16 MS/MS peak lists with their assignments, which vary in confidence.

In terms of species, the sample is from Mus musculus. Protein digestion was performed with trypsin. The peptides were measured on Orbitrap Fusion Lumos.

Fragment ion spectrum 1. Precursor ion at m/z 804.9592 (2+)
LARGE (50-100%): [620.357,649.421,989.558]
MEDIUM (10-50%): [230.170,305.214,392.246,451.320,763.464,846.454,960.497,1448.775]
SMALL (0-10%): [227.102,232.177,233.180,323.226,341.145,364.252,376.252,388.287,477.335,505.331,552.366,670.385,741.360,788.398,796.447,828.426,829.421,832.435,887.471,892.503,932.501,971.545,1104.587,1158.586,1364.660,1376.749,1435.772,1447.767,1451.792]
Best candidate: (+304.21)-SLDPEQPSK(+304.21)
Estimated probability: 0.60
Other possibilities: (+304.21)-SLDEPQPSK(+304.21) (prob. 0.10)
Neutral mass: 1607.904 Da
Explained peaks (best match): 227.102 [PE internal] | 305.214 [intact tag] | 364.252 [a(1)] | 392.246 [b(1)] | 451.320 [y(1)] | 477.335 [a(2)] | 505.331 [b(2)] | 620.357 [b(3)] | 763.464 [y(4)] | 796.447 [precursor-17(2+)] | 846.454 [b(5)] | 892.503 [y(5)] | 971.545 [y(6)-18] | 989.558 [y(6)] | 1104.587 [y(7)] | 1158.586 [b(8)]

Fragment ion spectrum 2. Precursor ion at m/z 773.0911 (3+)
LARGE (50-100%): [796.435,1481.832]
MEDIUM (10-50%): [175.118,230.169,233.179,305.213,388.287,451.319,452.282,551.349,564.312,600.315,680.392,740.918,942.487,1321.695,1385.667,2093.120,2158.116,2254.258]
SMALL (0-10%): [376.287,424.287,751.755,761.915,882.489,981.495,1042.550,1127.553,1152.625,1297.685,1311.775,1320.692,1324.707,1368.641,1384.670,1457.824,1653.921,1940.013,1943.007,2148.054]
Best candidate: [+304.2071]-FVEFDM[+15.9949]K[+304.2071]PVC[+45.9877]K[+304.2071]
Estimated probability: 0.90
Neutral mass: 2316.251 Da
Explained peaks: 305.213 [intact tag] | 424.287 [a(1)] | 451.319 [y(1)] | 452.282 [b(1)] | 551.349 [b(2)] | 600.315 [y(2)] | 680.392 [b(3)] | 751.755 [precursor-64(3+)] | 796.435 [y(4)] | 942.487 [b(5)] | 1311.775 [y(6)-64] | 1457.824 [b(7)-64]

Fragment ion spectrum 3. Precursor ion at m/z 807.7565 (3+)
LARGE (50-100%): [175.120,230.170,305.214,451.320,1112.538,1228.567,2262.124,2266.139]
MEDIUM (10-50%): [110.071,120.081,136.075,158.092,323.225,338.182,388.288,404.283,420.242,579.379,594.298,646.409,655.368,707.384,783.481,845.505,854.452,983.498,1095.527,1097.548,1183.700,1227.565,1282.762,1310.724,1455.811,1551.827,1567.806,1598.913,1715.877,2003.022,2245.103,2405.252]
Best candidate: (+304.21)-DK(+304.21)NLDDEEFLQQYR
Estimated probability: 0.99
Chemical formula: C94[13C]14H167N23[15N]4O35
Bond coverage: 9 of 13
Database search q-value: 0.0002
Neutral mass: 2420.248 Da
Explained peaks: 120.081 [imm(F)] | 136.075 [imm(Y)] | 158.092 [y(1)-17] | 175.120 [y(1)] | 305.214 [intact tag] | 338.182 [y(2)] | 420.242 [b(1)] | 594.298 [y(4)] | 655.368 [b(6)(2+)] | 707.384 [y(5)] | 854.452 [y(6)] | 983.498 [y(7)] | 1112.538 [y(8)] | 1227.565 [y(9)] | 1567.806 [b(8)]

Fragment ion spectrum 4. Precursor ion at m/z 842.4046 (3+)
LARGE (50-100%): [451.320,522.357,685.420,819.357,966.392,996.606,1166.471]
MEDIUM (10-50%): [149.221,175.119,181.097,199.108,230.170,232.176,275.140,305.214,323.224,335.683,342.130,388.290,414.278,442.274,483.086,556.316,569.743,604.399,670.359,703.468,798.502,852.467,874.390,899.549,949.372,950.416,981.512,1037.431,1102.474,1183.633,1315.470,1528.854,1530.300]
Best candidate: [+304.2071]-HNNC[+45.9877]M[+15.9949]AEC[+45.9877]LTPTIYAK[+304.2071]
Estimated probability: 0.90
Neutral mass: 2524.192 Da
Explained peaks: 181.097 [TP-18 internal] | 199.108 [TP internal] | 305.214 [intact tag] | 335.683 [b(3)(2+)] | 414.278 [a(1)] | 442.274 [b(1)] | 451.320 [y(1)] | 522.357 [y(2)] | 556.316 [b(2)] | 670.359 [b(3)] | 685.420 [y(3)] | 798.502 [y(4)] | 819.357 [b(4)] | 899.549 [y(5)] | 949.372 [b(5)-17] | 966.392 [b(5)] | 996.606 [y(6)] | 1037.431 [b(6)] | 1102.474 [b(7)-64] | 1166.471 [b(7)] | 1315.470 [b(8)]

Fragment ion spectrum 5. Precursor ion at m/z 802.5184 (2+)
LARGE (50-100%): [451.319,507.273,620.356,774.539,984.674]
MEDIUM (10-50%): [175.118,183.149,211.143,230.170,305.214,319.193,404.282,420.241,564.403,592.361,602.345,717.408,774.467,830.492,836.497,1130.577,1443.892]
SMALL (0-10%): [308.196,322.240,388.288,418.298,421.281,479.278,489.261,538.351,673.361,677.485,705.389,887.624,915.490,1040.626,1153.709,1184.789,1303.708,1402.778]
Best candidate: (+304.21)-DSIPLPIIK(+304.21)
Estimated probability: 0.99
Chemical formula: C63[13C]14H132N12[15N]4O19
Bond coverage: 8 of 8
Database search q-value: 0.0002
Neutral mass: 1603.022 Da
Explained peaks: 183.149 [IP-28 internal] | 211.143 [IP internal] | 305.214 [intact tag] | 308.196 [PLP internal] | 420.241 [b(1)] | 421.281 [IPLP internal] | 451.319 [y(1)] | 479.278 [a(2)] | 489.261 [b(2)-18] | 507.273 [b(2)] | 564.403 [y(2)] | 592.361 [a(3)] | 602.345 [b(3)-18] | 620.356 [b(3)] | 677.485 [y(3)] | 717.408 [b(4)] | 774.539 [y(4)] | 830.492 [b(5)] | 887.624 [y(5)] | 984.674 [y(6)] | 1040.626 [b(7)] | 1153.709 [b(8)] | 1184.789 [y(8)]

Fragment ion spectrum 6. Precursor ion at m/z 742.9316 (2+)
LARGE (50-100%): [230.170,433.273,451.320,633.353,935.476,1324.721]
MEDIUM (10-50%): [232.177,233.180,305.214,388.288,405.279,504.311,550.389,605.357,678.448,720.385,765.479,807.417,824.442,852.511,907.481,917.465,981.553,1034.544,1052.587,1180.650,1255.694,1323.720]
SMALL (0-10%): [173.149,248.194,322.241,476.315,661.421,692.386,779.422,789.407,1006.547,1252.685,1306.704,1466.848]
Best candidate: (+304.21)-QAESSQVK(+304.21)
Estimated probability: 0.99
Chemical formula: C51[13C]14H111N13[15N]4O21
Bond coverage: 7 of 7
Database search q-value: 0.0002
Neutral mass: 1483.849 Da
Explained peaks: 305.214 [intact tag] | 405.279 [a(1)] | 433.273 [b(1)] | 451.320 [y(1)] | 476.315 [a(2)] | 504.311 [b(2)] | 550.389 [y(2)] | 605.357 [a(3)] | 633.353 [b(3)] | 661.421 [y(3)-17] | 678.448 [y(3)] | 692.386 [a(4)] | 720.385 [b(4)] | 765.479 [y(4)] | 779.422 [a(5)] | 789.407 [b(5)-18] | 807.417 [b(5)] | 852.511 [y(5)] | 907.481 [a(6)] | 917.465 [b(6)-18] | 935.476 [b(6)] | 981.553 [y(6)] | 1006.547 [a(7)] | 1034.544 [b(7)] | 1052.587 [y(7)]

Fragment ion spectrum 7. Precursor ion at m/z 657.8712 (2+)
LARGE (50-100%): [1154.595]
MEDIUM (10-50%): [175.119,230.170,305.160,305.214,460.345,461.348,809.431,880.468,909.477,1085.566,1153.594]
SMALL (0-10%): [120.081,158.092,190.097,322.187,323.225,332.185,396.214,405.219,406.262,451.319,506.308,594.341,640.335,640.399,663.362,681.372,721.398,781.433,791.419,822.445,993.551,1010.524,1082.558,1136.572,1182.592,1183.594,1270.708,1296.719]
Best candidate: (+304.21)-TSTSQAIFR
Estimated probability: 0.99
Chemical formula: C51[13C]7H96N14[15N]2O18
Bond coverage: 8 of 8
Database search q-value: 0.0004
Neutral mass: 1313.728 Da
Explained peaks: 120.081 [imm(F)] | 158.092 [y(1)-17] | 175.119 [y(1)] | 305.160 [y(2)-17] | 305.214 [intact tag] | 322.187 [y(2)] | 406.262 [b(1)] | 506.308 [y(4)] | 594.341 [b(3)] | 663.362 [b(4)-18] | 681.372 [b(4)] | 721.398 [y(6)] | 781.433 [a(5)] | 791.419 [b(5)-18] | 809.431 [b(5)] | 822.445 [y(7)] | 880.468 [b(6)] | 909.477 [y(8)] | 993.551 [b(7)]

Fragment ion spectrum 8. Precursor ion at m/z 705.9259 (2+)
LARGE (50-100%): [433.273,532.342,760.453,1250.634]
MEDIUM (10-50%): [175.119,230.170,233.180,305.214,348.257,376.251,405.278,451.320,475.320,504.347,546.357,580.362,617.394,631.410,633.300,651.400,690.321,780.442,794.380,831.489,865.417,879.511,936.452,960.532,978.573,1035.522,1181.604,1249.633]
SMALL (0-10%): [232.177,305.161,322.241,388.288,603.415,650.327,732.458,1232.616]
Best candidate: (+304.21)-QVVEAEK(+304.21)
Estimated probability: 0.99
Chemical formula: C50[13C]14H109N11[15N]4O19
Bond coverage: 6 of 6
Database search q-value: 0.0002
Neutral mass: 1409.837 Da
Explained peaks: 305.214 [intact tag] | 405.278 [a(1)] | 433.273 [b(1)] | 451.320 [y(1)] | 504.347 [a(2)] | 532.342 [b(2)] | 580.362 [y(2)] | 603.415 [a(3)] | 631.410 [b(3)] | 651.400 [y(3)] | 732.458 [a(4)] | 760.453 [b(4)] | 780.442 [y(4)] | 831.489 [b(5)] | 879.511 [y(5)] | 960.532 [b(6)] | 978.573 [y(6)]

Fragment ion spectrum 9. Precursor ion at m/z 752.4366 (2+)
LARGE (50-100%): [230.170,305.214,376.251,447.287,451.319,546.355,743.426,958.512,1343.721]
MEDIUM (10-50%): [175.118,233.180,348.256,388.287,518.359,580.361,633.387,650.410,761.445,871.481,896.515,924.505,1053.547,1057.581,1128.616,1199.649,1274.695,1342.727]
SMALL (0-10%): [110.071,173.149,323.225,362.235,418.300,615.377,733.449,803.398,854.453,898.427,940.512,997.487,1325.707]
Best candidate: (+304.21)-AAVSQYEK(+304.21)
Estimated probability: 0.99
Chemical formula: C55[13C]14H112N12[15N]4O20
Bond coverage: 7 of 7
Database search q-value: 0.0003
Neutral mass: 1502.859 Da
Explained peaks: 305.214 [intact tag] | 348.256 [a(1)] | 376.251 [b(1)] | 447.287 [b(2)] | 451.319 [y(1)] | 518.359 [a(3)] | 546.355 [b(3)] | 580.361 [y(2)] | 615.377 [b(4)-18] | 633.387 [b(4)] | 733.449 [a(5)] | 743.426 [y(3)] | 761.445 [b(5)] | 854.453 [y(4)-17] | 871.481 [y(4)] | 896.515 [a(6)] | 924.505 [b(6)] | 958.512 [y(5)] | 1053.547 [b(7)] | 1057.581 [y(6)] | 1128.616 [y(7)]

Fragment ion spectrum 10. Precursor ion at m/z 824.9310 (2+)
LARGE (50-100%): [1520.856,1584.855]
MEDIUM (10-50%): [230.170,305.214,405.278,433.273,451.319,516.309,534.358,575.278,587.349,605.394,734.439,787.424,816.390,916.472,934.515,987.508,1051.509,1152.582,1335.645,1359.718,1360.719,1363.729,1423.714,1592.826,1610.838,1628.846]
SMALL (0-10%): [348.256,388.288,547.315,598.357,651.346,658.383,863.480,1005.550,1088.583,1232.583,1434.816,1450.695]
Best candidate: (+304.21)-QM(+15.99)AAEEAM(+15.99)K(+304.21)
Estimated probability: 0.90
Chemical formula: C56[13C]14H119N13[15N]4O23S2
Bond coverage: 4 of 8
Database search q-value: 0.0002
Neutral mass: 1647.847 Da
Explained peaks: 305.214 [intact tag] | 405.278 [a(1)] | 433.273 [b(1)] | 451.319 [y(1)] | 516.309 [b(2)-64] | 534.358 [y(2)-64] | 587.349 [b(3)-64] | 598.357 [y(2)] | 605.394 [y(3)-64] | 651.346 [b(3)] | 658.383 [b(4)-64] | 734.439 [y(4)-64] | 787.424 [b(5)-64] | 863.480 [y(5)-64] | 916.472 [b(6)-64] | 934.515 [y(6)-64] | 987.508 [b(7)-64] | 1005.550 [y(7)-64] | 1051.509 [b(7)]

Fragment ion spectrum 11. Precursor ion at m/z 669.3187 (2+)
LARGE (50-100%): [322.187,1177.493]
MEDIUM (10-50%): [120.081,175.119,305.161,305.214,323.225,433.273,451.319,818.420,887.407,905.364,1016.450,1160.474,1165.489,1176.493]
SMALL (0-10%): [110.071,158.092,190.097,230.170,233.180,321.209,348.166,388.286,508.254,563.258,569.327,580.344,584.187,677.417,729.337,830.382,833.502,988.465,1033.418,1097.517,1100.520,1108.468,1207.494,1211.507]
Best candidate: [+304.2071]-QFC[+45.9877]TGEFR
Estimated probability: 0.90
Neutral mass: 1336.623 Da
Explained peaks: 120.081 [imm(F)] | 158.092 [y(1)-17] | 175.119 [y(1)] | 305.161 [y(2)-17] | 305.214 [intact tag] | 322.187 [y(2)] | 433.273 [b(1)] | 508.254 [y(4)] | 580.344 [b(2)] | 729.337 [b(3)] | 830.382 [b(4)] | 887.407 [b(5)] | 905.364 [y(7)] | 1016.450 [b(6)]

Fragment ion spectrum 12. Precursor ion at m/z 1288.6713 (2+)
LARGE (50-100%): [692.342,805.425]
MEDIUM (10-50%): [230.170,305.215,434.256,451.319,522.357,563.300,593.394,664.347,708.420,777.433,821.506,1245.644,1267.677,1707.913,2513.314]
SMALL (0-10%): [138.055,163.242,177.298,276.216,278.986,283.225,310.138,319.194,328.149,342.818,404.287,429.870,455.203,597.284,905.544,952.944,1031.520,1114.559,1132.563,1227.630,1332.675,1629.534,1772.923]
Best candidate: (+304.21)-EEEIPETISFEM(+15.99)LDAAK(+304.21)
Estimated probability: 0.99
Chemical formula: C101[13C]14H184N20[15N]4O39S
Bond coverage: 13 of 16
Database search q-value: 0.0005
Neutral mass: 2575.328 Da
Explained peaks: 305.215 [intact tag] | 310.138 [PET-18 internal] | 328.149 [PET internal] | 434.256 [b(1)] | 451.319 [y(1)] | 522.357 [y(2)] | 563.300 [b(2)] | 593.394 [y(3)] | 664.347 [a(3)] | 692.342 [b(3)] | 708.420 [y(4)] | 777.433 [a(4)] | 805.425 [b(4)] | 821.506 [y(5)] | 1031.520 [b(6)] | 1114.559 [b(7)-18] | 1132.563 [b(7)] | 1227.630 [b(8)-18] | 1245.644 [b(8)] | 1267.677 [y(9)-64] | 1332.675 [b(9)] | 1707.913 [y(13)-64]

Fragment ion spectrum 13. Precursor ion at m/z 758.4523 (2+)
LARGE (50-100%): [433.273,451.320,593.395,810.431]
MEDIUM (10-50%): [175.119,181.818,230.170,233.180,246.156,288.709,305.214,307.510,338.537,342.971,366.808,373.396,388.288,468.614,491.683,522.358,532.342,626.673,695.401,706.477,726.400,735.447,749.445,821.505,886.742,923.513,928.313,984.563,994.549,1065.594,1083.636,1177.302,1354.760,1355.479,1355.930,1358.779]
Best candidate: (+304.21)-QVYDIAAK(+304.21)
Estimated probability: 0.99
Chemical formula: C57[13C]14H116N12[15N]4O19
Bond coverage: 7 of 7
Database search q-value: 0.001
Neutral mass: 1514.890 Da
Explained peaks: 305.214 [intact tag] | 433.273 [b(1)] | 451.320 [y(1)] | 522.358 [y(2)] | 532.342 [b(2)] | 593.395 [y(3)] | 695.401 [b(3)] | 706.477 [y(4)] | 749.445 [precursor-18(2+)] | 810.431 [b(4)] | 821.505 [y(5)] | 923.513 [b(5)] | 984.563 [y(6)] | 994.549 [b(6)] | 1065.594 [b(7)] | 1083.636 [y(7)]

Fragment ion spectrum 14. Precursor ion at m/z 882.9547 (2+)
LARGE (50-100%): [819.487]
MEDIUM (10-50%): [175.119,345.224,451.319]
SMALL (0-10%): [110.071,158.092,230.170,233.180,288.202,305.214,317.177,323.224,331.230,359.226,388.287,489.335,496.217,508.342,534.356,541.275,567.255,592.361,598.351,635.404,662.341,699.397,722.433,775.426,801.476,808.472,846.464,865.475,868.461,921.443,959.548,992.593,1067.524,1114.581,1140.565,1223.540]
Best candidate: [+304.2071]-STDSEIEVC[+45.9877]K[+304.2071]
Estimated probability: 0.60
Neutral mass: 1763.895 Da
Explained peaks: 305.214 [intact tag] | 451.319 [y(1)] | 699.397 [y(3)] | 1140.565 [y(7)-17]

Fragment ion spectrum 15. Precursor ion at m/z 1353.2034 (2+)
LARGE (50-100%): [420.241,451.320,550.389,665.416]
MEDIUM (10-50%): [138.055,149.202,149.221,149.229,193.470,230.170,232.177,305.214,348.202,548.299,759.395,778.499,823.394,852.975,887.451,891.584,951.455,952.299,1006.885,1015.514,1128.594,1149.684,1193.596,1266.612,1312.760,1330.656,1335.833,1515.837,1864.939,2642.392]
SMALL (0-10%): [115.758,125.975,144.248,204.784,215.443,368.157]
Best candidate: (+304.21)-DQM(+15.99)QQQLSDYEQLLDVK(+304.21)
Estimated probability: 0.99
Chemical formula: C104[13C]14H191N25[15N]4O40S
Bond coverage: 9 of 16
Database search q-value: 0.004
Neutral mass: 2704.392 Da
Explained peaks: 305.214 [intact tag] | 420.241 [b(1)] | 451.320 [y(1)] | 548.299 [b(2)] | 550.389 [y(2)] | 665.416 [y(3)] | 759.395 [b(4)-64] | 778.499 [y(4)] | 823.394 [b(4)] | 887.451 [b(5)-64] | 891.584 [y(5)] | 951.455 [b(5)] | 1015.514 [b(6)-64] | 1128.594 [b(7)-64] | 1330.656 [b(9)-64]

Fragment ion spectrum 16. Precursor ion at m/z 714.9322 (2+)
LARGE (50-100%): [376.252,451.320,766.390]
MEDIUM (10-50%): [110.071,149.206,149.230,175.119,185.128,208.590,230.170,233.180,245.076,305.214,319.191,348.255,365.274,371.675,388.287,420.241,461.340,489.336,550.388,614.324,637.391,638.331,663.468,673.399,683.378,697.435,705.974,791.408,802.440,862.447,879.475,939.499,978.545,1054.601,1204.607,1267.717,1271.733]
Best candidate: [+304.2071]-AIC[+45.9877]QLVK[+304.2071]
Estimated probability: 0.90
Neutral mass: 1427.850 Da
Explained peaks: 305.214 [intact tag] | 348.255 [a(1)] | 376.252 [b(1)] | 451.320 [y(1)] | 461.340 [a(2)] | 489.336 [b(2)] | 550.388 [y(2)] | 638.331 [b(3)] | 663.468 [y(3)] | 766.390 [b(4)] | 862.447 [b(5)-17] | 879.475 [b(5)] | 978.545 [b(6)]